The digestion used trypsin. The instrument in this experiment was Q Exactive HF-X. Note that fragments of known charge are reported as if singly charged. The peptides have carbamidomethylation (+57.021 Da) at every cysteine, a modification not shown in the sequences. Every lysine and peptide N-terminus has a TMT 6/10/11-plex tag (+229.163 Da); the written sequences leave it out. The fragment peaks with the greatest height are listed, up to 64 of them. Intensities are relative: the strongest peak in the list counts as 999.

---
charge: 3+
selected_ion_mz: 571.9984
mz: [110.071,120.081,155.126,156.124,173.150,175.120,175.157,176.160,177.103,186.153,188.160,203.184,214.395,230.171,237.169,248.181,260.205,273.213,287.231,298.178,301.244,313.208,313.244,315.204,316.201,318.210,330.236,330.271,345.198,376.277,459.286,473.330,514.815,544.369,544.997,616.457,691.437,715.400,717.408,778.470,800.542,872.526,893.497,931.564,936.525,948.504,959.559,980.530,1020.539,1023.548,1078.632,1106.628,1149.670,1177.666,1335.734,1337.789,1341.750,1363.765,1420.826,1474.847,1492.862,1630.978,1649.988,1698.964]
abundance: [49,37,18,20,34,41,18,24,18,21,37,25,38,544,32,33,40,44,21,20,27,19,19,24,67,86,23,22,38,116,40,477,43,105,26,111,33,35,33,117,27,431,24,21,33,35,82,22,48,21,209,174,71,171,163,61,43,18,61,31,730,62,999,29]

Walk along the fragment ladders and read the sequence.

The 3+ precursor at m/z 571.9984 corresponds to a neutral mass of 1712.973 Da.

With water plus a proton (19.018) as the starting point, the y ladder from the C-terminus reads:
y1 376.277: +357.259 = K(+229.16)
y2 473.330: +97.053 = P
y3 544.369: +71.039 = A
y4 691.437: +147.068 = F
y5 778.470: +87.033 = S
y6 893.497: +115.027 = D
y7 980.530: +87.033 = S
y8 1337.789: +357.259 = K(+229.16)
Delta (MH+ - last y): 376.19 = M(+15.99) with the terminal +229.16

Answer: the peptide is M(ox)KSDSFAPK, with calculated mass 1712.974 Da.

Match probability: 0.99
Annotation: {"y1": 376.277, "y2": 473.330, "y2 2+": 237.169, "y3": 544.369, "y4": 691.437, "y5": 778.470, "y6": 893.497, "y7": 980.530, "y8": 1337.789, "b4": 936.525, "b4-CH4SO": 872.526, "b5-CH4SO": 959.559, "b6-CH4SO": 1106.628, "b7-CH4SO": 1177.666, "F immonium": 120.081, "whole tag": 230.171}